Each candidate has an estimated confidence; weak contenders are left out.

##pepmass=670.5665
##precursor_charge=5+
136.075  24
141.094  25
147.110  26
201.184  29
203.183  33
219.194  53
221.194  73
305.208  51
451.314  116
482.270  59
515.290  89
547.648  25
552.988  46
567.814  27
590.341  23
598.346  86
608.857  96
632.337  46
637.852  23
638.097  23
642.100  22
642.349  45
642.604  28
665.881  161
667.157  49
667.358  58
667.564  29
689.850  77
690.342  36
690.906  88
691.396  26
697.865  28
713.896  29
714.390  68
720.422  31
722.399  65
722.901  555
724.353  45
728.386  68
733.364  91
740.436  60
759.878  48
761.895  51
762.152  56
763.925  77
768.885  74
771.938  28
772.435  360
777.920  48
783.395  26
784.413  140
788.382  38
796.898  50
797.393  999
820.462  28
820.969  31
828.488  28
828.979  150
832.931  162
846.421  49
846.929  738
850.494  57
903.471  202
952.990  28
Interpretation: (+304.21)-EGVFIHFEDSAGVIVNNK(+304.21)GEM(+15.99)K(+304.21) (near certain)
Modifications: an iTRAQ 8-plex tag on the N-terminus, an iTRAQ 8-plex tag on K18, oxidation on M21 and an iTRAQ 8-plex tag on K22
Chemical formula: C128[13C]21H238N37[15N]3O44S
Calculated monoisotopic mass: 3347.7952 Da
Explained intensity: 80%
Bond coverage: 16 of 21
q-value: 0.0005
From protein: 60S ribosomal protein L23 (rpl14, B7GDH3)
Position in protein: 95-116
Organism: Phaeodactylum tricornutum
Residues the ladder does not order: E1-V3, F4-I5, H6-F7, G19-E20
Peak identities:
- b12++, 797.393
- b13++, 846.929
- y7++, 722.901
- y8++, 772.435
- b14++, 903.471
- y6++, 665.881
- y9++, 828.979
- y4, 784.413
- y1, 451.314
- y5++, 608.857
- b10++, 733.364
- y8+++, 515.290
- y7-CH4SO++, 690.906
- y2, 598.346
- y8-NH3++, 763.925
- b9++, 689.850
- b11++, 768.885
- y7-NH3++, 714.390
- y8-CH4SO++, 740.436
- y7+++, 482.270
- parent-NH3^5 isotope, 667.358
- b5, 850.494
- parent-NH3^5, 667.157
- b11-H2O++, 759.878
- b8++, 632.337
- y9+++, 552.988
- b10-H2O++, 724.353
- b12-H2O++, 788.382
- y9-NH3++ isotope, 820.969
- parent-NH3^5 2nd isotope, 667.564
- y7-H2O++, 713.896
- b15++, 952.990
- y9-NH3++, 820.462
- b7++, 567.814
- b3, 590.341

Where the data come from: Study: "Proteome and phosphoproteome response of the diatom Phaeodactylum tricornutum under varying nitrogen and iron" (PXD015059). The sample was taken from Phaeodactylum tricornutum. Digestion protease: trypsin. Data acquired on LTQ Orbitrap Velos.